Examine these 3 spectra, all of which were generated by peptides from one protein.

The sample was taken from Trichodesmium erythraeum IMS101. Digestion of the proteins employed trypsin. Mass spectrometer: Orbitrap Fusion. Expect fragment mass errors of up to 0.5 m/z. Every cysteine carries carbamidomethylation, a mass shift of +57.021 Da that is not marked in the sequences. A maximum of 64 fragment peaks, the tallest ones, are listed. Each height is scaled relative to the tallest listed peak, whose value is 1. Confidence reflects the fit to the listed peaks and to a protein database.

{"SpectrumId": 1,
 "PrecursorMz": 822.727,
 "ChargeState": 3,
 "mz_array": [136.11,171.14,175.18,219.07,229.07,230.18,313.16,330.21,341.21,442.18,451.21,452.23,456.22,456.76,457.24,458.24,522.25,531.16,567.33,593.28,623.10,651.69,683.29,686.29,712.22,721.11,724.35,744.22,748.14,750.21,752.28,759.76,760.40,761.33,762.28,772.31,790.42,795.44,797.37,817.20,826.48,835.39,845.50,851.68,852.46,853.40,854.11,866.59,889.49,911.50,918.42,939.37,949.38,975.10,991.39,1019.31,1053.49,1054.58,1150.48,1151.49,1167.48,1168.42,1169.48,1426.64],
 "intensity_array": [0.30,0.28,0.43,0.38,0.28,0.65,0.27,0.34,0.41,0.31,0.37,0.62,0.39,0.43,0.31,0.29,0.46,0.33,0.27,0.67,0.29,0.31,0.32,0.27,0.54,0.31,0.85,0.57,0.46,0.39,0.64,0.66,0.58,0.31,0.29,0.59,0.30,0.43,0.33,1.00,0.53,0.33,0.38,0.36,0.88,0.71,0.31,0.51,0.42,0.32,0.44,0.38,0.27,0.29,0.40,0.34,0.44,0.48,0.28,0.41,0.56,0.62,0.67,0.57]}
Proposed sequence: TQEQLNNTIGSLNNSGAMAAFER (0.99)
Peak labels: 175.18 = y1, 451.21 = y3, 522.25 = y4, 593.28 = y5, 724.35 = y6, 795.44 = y7, 852.46 = y8, 939.37 = y9, 1053.49 = y10, 1167.48 = y11, 1054.58 = y20++, 230.18 = b2, 1150.48 = y11-NH3, 686.29 = a6

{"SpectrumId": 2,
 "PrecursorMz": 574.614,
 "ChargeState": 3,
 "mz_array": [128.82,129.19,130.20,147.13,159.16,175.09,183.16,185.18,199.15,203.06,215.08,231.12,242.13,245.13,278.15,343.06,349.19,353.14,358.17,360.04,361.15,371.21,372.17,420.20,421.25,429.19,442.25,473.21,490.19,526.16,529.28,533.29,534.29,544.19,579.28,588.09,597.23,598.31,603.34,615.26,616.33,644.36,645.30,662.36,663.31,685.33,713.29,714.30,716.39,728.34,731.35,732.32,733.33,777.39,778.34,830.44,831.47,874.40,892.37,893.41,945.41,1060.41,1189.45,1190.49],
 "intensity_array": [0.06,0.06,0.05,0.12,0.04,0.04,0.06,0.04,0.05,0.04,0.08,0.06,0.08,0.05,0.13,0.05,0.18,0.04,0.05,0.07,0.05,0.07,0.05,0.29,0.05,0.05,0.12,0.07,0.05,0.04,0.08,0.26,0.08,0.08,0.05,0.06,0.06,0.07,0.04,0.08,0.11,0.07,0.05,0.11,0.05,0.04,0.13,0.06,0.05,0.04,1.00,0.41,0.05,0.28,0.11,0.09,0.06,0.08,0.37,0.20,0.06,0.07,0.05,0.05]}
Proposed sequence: KLEASSDVDDELAAMK (0.99)
Peak labels: 147.13 = y1, 278.15 = y2, 349.19 = y3, 175.09 = y3++, 420.20 = y4, 533.29 = y5, 662.36 = y6, 777.39 = y7, 892.37 = y8, 597.23 = y11++, 242.13 = b2, 371.21 = b3, 442.25 = b4, 529.28 = b5, 616.33 = b6, 731.35 = b7, 830.44 = b8, 945.41 = b9, 473.21 = b9++, 1060.41 = b10, 1189.45 = b11, 129.19 = y1-H2O, 644.36 = y6-H2O, 874.40 = y8-H2O, 353.14 = b3-H2O, 598.31 = b6-H2O, 713.29 = b7-H2O, 421.25 = y4 M+1, 534.29 = y5 M+1, 663.31 = y6 M+1, 732.32 = b7 M+1, 778.34 = y7 M+1, 831.47 = b8 M+1, 893.41 = y8 M+1, 1190.49 = b11 M+1

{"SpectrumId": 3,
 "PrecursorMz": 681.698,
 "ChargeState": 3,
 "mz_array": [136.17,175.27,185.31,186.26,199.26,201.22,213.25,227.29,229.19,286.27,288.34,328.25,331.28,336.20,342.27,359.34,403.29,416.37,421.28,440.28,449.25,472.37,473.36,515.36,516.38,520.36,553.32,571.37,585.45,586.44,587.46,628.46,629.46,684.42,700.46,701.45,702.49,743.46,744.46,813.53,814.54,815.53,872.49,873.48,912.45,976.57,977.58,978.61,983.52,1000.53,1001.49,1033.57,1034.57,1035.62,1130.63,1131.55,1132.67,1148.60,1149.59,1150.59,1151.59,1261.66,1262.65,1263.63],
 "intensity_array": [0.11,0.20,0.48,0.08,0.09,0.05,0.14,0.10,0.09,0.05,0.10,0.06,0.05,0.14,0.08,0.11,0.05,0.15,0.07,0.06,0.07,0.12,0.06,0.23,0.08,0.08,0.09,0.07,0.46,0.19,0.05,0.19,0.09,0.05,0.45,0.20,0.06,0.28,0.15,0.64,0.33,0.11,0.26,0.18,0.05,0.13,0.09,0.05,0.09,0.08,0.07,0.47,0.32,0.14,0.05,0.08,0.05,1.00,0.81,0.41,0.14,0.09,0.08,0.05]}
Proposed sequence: ILEQSILDMQEDLVQLR (0.99)
Peak labels: 175.27 = y1, 288.34 = y2, 416.37 = y3, 515.36 = y4, 628.46 = y5, 743.46 = y6, 872.49 = y7, 1000.53 = y8, 1131.55 = y9, 227.29 = b2, 571.37 = b5, 286.27 = b5++, 684.42 = b6, 912.45 = b8, 983.52 = y8-NH3, 553.32 = b5-H2O, 199.26 = a2, 328.25 = a3, 516.38 = y4 M+1, 629.46 = y5 M+1, 744.46 = y6 M+1, 873.48 = y7 M+1, 1001.49 = y8 M+1, 1132.67 = y9 M+1

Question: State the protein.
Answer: Phage shock protein A, PspA (Tery_4081, Q10XD4).

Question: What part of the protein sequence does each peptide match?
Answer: ILEQSILDMQEDLVQLR (28-44), TQEQLNNTIGSLNNSGAMAAFER (148-170), KLEASSDVDDELAAMK (199-214).

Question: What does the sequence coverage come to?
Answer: In residues: 56 of 254, or 22%.